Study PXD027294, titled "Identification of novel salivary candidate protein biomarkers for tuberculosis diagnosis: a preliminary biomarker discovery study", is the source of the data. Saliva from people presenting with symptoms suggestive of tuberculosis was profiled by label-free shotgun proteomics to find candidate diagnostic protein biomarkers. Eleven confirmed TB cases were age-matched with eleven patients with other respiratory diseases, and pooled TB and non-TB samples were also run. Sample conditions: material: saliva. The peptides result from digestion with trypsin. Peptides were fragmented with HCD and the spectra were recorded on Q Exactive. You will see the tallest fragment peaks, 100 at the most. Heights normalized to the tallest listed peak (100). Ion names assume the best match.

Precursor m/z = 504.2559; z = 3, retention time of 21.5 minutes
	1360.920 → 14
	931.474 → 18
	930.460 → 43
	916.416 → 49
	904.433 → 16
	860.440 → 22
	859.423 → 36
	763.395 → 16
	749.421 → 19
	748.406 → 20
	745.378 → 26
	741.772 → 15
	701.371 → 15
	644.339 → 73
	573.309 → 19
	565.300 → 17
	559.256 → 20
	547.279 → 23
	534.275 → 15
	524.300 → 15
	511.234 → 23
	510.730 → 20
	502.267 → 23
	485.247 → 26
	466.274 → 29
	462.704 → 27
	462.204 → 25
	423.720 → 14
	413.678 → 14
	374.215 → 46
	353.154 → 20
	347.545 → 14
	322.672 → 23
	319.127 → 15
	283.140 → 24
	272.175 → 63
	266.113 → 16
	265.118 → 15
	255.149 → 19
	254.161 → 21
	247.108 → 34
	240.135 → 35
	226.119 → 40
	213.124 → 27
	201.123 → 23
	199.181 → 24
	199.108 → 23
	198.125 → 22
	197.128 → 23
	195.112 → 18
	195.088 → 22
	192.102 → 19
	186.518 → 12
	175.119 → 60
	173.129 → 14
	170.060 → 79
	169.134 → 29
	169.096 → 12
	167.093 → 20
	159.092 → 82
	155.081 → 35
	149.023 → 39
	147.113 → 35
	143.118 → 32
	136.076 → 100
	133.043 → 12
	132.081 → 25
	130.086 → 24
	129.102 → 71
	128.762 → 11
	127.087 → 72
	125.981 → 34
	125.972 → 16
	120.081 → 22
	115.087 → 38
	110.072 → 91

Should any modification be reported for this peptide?
No, none.

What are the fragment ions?
175.119 (y(1) +R), 374.215 (y(4) +GAA), 502.267 (y(5) +Q), 573.309 (y(6) +A), 701.371 (y(7) +Q), 859.423 (y(9) +GT), 930.460 (y(10) +A), 534.275 (y(11)(2+) +H), 485.247 (y(5)-NH3), 272.175 (a(2)), 353.154 (internal SGHA), 110.072 (imm H), 159.092 (imm W)

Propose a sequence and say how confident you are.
{"WLSGHAGTQAQGAAR": "high, 99%"}

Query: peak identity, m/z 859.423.
m/z 859.423 represents y(9), namely the last 9 residues (GTQAQGAAR), charge 1+.

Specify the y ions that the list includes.
y1, y4, y5, y6, y7, y9, y10 and y11.

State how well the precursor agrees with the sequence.
The expected m/z is 504.2552, making the error +1.5 ppm.